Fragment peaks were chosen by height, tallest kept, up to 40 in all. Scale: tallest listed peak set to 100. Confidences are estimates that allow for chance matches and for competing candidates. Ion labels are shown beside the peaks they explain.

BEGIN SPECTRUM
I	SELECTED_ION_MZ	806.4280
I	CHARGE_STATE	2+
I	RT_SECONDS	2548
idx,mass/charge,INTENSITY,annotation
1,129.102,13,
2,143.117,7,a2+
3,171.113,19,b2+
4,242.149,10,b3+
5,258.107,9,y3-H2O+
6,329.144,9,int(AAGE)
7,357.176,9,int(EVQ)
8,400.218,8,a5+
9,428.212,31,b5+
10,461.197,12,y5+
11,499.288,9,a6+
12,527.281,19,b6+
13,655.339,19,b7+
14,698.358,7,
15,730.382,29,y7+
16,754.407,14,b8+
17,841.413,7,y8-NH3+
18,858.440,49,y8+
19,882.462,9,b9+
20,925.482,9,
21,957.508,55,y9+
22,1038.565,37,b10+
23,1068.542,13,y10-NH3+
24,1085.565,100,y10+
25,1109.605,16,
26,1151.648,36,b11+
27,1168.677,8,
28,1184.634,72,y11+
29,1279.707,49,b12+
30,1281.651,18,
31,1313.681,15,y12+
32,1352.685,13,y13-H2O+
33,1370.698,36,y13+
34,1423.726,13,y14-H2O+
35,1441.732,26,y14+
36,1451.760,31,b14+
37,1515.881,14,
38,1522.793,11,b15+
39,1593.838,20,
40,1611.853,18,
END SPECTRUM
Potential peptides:
1. VAAGEVQVQRLQGDAA, firm
Molecular formula: C67H114N22O24
Precursor error: +2.4 ppm
Explained intensity: 86%
Backbone bonds with an ion: 13 of 15
Protein: Immunoglobulin superfamily member 8 (IGSF8, F1MTR4)
Species: Bos taurus
Measured neutral mass: 1610.841 Da
Order not fixed by the main ion series: V1-A2, G13-D14

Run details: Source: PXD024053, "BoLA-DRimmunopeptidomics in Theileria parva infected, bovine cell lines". Sample species: Bos taurus. A protease was not used on the sample before the peptides were measured.